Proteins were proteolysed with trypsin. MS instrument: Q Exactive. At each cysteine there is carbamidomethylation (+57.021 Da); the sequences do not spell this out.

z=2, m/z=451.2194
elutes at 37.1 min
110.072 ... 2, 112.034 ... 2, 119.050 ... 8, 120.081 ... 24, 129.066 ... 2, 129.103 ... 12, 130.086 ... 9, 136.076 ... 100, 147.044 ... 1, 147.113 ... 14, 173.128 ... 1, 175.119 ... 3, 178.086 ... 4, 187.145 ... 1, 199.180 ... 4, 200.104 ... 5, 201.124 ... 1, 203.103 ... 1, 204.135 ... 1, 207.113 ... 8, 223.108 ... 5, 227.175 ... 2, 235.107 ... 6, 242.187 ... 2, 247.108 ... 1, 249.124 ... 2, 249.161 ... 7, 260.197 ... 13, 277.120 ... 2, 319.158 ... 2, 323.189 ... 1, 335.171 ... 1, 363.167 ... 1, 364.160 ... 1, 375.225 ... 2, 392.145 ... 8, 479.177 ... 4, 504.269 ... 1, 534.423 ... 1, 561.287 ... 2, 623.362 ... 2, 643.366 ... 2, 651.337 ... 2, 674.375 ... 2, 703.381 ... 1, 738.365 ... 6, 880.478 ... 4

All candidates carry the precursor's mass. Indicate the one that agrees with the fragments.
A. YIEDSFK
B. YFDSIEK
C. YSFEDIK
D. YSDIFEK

Candidate C: YSFEDIK. b and y ion matches: 2 for A, 2 for B, 6 for C and 3 for D.

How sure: very high, 99%
Assignments: 136.076 (immonium Y), 120.081 (immonium F), 147.113 (y1), 260.197 (y2), 129.103 (y1-H2O), 130.086 (y1-NH3), 207.113 (int SF-CO), 392.145 (int FED), 235.107 (int SF), 738.365 (y6), 223.108 (a2), 479.177 (int SFED), 651.337 (y5), 375.225 (y3), 249.124 (int FE-CO), 242.187 (y2-H2O), 277.120 (int FE), 504.269 (y4)